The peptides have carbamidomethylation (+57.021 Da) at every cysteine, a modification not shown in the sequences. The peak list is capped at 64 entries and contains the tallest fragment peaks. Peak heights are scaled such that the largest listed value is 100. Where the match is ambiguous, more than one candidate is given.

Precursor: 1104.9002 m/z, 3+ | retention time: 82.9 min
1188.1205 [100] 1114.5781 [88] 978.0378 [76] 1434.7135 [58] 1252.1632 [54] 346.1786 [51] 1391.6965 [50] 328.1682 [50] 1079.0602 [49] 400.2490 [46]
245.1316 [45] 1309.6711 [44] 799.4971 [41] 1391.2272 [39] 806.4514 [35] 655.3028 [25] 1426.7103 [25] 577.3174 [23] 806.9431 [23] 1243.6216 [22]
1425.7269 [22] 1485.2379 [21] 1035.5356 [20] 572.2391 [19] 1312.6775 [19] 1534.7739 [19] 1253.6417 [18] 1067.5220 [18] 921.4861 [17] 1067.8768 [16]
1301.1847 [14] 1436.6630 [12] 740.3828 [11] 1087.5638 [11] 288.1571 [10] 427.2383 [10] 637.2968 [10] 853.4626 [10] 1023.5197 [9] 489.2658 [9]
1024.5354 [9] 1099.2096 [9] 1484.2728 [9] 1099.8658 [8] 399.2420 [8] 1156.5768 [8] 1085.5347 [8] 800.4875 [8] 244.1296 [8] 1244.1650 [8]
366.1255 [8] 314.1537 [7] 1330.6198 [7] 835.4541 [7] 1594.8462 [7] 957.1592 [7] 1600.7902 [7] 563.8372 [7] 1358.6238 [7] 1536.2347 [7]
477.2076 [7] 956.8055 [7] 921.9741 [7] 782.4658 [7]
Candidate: none found
Observed mass: 3311.679 Da

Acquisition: Material from Hyphomicrobium sp. MC8b was analysed. Experimental condition: strain: MC8b; material: cells; medium: mineral minimal medium; time: exponential phase; genome: PRJEB40967. The proteins underwent trypsin digestion. These spectra were measured on Q Exactive HF.